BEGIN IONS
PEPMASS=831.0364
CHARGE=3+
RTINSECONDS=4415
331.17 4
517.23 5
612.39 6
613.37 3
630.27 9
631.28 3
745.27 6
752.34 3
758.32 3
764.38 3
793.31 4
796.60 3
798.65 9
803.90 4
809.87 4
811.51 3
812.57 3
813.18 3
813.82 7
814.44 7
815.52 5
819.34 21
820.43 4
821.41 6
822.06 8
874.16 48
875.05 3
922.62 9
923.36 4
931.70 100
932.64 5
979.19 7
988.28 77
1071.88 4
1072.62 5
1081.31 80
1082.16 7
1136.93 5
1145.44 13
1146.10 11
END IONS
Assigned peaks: 874.16: y14++; 931.70: y15++; 988.28: y16++; 1081.31: y17++; 1145.44: y18++; 331.17: b3; 517.23: b4; 630.27: b5; 745.27: b6; 922.62: y15-H2O++; 798.65: b13-H2O++; 631.28: b5 iso1
Plausible peptides:
1. NSEWLDSPW[+31.9898]GDFFVNKDQM[+15.9949]K [25%]
2. something unlisted [75%]

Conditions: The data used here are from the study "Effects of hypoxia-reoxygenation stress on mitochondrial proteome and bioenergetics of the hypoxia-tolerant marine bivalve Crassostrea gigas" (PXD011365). The sample derives from Magallana gigas. The sample: material: gill mitochondria. The proteins had been digested by trypsin. Fragmentation was done with CID. Fragment tolerance: 0.5 m/z.